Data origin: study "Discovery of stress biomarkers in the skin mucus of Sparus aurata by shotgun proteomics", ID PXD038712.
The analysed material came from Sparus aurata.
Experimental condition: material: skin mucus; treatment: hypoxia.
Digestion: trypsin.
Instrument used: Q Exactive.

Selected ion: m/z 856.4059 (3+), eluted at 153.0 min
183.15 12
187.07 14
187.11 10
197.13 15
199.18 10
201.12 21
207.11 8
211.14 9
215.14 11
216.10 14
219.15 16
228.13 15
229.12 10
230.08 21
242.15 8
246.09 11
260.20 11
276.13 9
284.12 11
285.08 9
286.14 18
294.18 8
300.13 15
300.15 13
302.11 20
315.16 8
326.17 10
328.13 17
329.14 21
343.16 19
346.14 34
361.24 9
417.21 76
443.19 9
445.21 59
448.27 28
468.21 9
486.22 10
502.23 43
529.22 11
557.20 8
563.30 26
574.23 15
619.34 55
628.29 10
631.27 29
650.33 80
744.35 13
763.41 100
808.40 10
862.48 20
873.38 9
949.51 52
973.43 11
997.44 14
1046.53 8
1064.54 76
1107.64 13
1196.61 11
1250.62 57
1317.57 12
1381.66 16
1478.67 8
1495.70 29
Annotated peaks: {"internal GE": 187.07, "internal SV": 187.11, "internal TI-H2O": 197.13, "internal LS": 201.12, "internal TI": 215.14, "internal IN": 228.13, "internal ND": 230.08, "internal NM": 246.09, "y2+": 260.20, "internal VGE": 286.14, "internal GEI": 300.15, "internal WD": 302.11, "b3-H2O+": 328.13, "internal NDV": 329.14, "internal IND": 343.16, "b3+": 346.14, "y3+": 361.24, "a4+": 417.21, "internal NDVN": 443.19, "b4+": 445.21, "y4+": 448.27, "b5+": 502.23, "y5+": 563.30, "b6+": 631.27, "y6+": 650.33, "b7+": 744.35, "y7+": 763.41, "y8+": 862.48, "y9+": 949.51, "b9+": 973.43, "y10-H2O+": 1046.53, "y10+": 1064.54, "y11+": 1250.62, "b12+": 1317.57, "y12+": 1381.66, "y13-NH3+": 1478.67, "y13+": 1495.70}
Possible peptides:
1) [Gln->pyro-Glu]-QSFVGEINDVNMWDSVLSDSTIK (prob. 0.99)
Mods: cyclisation to pyroglutamate on the N-terminus
Chemical formula: C112H171N27O40S
Monoisotopic mass: 2566.1897 Da
Precursor error: +2.4 ppm
Explained intensity: 76%
Bonds covered: 18 of 22
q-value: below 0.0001
Observed mass: 2566.196 Da